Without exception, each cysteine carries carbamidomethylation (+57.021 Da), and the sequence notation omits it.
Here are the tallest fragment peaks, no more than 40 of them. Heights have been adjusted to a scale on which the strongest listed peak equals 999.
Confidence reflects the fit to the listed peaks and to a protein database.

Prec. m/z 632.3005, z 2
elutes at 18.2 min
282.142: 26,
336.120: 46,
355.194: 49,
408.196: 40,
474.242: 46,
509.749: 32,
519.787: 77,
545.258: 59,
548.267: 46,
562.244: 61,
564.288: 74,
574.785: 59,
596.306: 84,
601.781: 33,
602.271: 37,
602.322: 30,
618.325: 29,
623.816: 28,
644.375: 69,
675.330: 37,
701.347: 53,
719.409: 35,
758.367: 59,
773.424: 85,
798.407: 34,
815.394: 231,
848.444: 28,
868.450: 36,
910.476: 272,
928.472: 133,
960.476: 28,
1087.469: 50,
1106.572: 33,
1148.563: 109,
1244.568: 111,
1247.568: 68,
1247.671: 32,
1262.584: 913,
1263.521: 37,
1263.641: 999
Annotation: 564.288 y5+; 701.347 y6+ +H; 758.367 y7+ +G; 815.394 y8+ +G; 408.196 y8++; 928.472 y9+ +L; 1148.563 y11+ +GY; 574.785 y11++; 336.120 b3+ +N[+0.9840]GY
Assignment: N[+0.9840]GYLGGHGFNAR - 0.99
Mods: deamidation on N1
Molecular formula: C55H78N18O17
Theoretical neutral mass: 1262.5792 Da
Intensity explained: 19%
Bonds covered: 6 of 11
Source protein: Partitioning defective 3 homolog (Pard3, Q99NH2)
Protein positions: 1261-1272
Measured neutral mass: 1262.586 Da

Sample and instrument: The sample comes from Mus musculus. Conditions of this sample: material: bone marrow myeloma cells; treatment: immunoprecipitation with anti-YBX1 antibody; extract: YBX1 immunoprecipitate, in-gel trypsin digest. Peptides were generated by digestion with trypsin. The instrument in this experiment was Q Exactive HF; ions were fragmented by CID.